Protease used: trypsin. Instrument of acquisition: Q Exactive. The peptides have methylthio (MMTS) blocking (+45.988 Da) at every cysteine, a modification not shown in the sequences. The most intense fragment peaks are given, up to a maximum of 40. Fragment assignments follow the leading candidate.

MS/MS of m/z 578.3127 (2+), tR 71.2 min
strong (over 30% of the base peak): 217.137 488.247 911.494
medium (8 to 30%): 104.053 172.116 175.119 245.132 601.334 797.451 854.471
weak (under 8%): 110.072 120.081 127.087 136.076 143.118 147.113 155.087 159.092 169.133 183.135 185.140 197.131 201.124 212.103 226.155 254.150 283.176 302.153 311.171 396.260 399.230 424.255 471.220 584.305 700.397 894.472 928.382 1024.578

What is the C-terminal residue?
Arginine, symbol R.

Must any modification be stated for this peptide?
No modification to report.

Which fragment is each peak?
104.05 immonium M, 169.13 int(PV-CO), 175.12 y(1), 197.13 int(PV), 212.10 int(GGP), 217.14 a(2), 245.13 b(2), 254.15 int(GPV), 302.15 b(3), 311.17 int(GGPV), 399.23 y(7)^2, 471.22 y(4)-NH3, 488.25 y(4), 584.31 y(5)-NH3, 601.33 y(5), 700.40 y(6), 797.45 y(7), 854.47 y(8), 894.47 y(9)-NH3, 911.49 y(9), 1024.58 y(10)

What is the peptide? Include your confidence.
MIGGPVLPSER
P(correct): 99%

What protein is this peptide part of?
Alpha-aminoadipic semialdehyde dehydrogenase (ALDH7A1, A0A8V0X4A6), residues 160 to 170.

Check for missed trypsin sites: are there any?
None were missed.